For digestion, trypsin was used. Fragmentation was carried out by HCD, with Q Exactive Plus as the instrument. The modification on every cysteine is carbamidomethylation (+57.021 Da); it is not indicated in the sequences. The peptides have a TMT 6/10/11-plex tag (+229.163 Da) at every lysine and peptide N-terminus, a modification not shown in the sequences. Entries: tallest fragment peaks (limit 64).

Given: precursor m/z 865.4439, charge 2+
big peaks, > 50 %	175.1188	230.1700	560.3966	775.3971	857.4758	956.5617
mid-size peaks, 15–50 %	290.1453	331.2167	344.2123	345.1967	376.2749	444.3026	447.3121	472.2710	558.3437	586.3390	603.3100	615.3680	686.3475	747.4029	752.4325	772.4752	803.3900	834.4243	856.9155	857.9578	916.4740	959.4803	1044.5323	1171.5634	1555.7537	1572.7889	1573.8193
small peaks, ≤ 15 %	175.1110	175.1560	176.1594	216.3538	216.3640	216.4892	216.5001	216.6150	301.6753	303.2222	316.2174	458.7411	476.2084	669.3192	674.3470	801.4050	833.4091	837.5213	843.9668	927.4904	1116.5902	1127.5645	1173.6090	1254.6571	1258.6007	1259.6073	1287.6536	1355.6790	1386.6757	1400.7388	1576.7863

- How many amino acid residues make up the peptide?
  Length: 13 residues.

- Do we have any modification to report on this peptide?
  No modifications to list.

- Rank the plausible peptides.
    NQMAELQPIGEDR (99%)

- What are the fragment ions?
  y1 at 175.12, intact tag at 230.17, y2 at 290.15, a1 at 316.22, b1 at 344.21, b2 at 472.27, y4 at 476.21, b3 at 603.31, y6-NH3 at 669.32, b4 at 674.35, y6 at 686.35, b5 at 803.39, b6 at 916.47, y8 at 927.49, b7 at 1044.53, y10 at 1127.56, b9 at 1254.66, y11 at 1258.60, y11 isotope at 1259.61, y12 at 1386.68, b12 at 1555.75
Probable co-eluting peptide: TLNGCPSPDIAK [z=2] - y1 at 376.27, b2 at 444.30, y2 at 447.31, b3 at 558.34, y3 at 560.40, b4 at 615.37, y5 at 772.48, b5 at 775.40, y7 at 956.56, b7 at 959.48, y8 at 1116.59, b9 at 1171.56, y9 at 1173.61, y10 at 1287.65, b11 at 1355.68, y11 at 1400.74